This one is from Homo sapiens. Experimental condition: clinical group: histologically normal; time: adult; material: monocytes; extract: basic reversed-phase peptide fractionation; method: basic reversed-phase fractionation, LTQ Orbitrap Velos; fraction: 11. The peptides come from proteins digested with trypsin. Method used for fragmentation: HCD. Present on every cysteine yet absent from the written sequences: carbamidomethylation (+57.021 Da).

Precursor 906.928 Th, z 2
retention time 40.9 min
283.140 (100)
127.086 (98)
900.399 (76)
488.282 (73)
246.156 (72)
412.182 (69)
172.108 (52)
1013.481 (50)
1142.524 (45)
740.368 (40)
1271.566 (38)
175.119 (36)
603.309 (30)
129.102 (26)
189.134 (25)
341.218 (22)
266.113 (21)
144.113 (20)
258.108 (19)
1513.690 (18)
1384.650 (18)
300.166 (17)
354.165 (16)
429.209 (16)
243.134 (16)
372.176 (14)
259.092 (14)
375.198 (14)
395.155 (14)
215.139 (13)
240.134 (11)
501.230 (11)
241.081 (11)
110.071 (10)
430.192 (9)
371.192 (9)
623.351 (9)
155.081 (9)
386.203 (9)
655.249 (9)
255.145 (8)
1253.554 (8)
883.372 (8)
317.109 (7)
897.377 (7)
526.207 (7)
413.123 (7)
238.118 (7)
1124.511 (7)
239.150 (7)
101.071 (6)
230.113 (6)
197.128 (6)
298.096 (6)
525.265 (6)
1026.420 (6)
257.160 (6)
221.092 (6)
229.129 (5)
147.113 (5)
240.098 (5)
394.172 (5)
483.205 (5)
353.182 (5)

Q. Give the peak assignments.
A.
y1+ +R	175.119
y2+ +A	246.156
y3+ +E	375.198
y4+ +L	488.282
y5+ +D	603.309
y6+ +H	740.368
y7+ +C	900.399
y8+ +I	1013.481
y9+ +E	1142.524
y10+ +E	1271.566
y11+ +L	1384.650
y12+ +E	1513.690
b1+ +(carb)-K	172.108
b2+ +Q	300.166
b3+ +E	429.209
y2-NH3+	229.129
y7-NH3+	883.372
y9-H2O+	1124.511
y10-H2O+	1253.554
b2-NH3+	283.140
b3-NH3+	412.182
b4-NH3+	525.265
a1+	144.113
int. EL-CO	215.139
int. QE-CO	230.113
int. QE-H2O	240.098
int. EE-H2O	241.081
int. EL	243.134
int. QE	258.108
int. EE	259.092
int. CH	298.096
int. QEL-H2O	353.182
int. ELE-H2O	354.165
int. QEL	371.192
int. ELE	372.176
int. CHD	413.123
int. ICHD	526.207
imm(Q)	101.071
imm(H)	110.071

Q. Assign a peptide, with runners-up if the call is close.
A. (carb)-KQELEEICHDLEAR
P(correct): 99%

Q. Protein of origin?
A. Myosin-9 (MYH9, P35579), residues 910 to 923.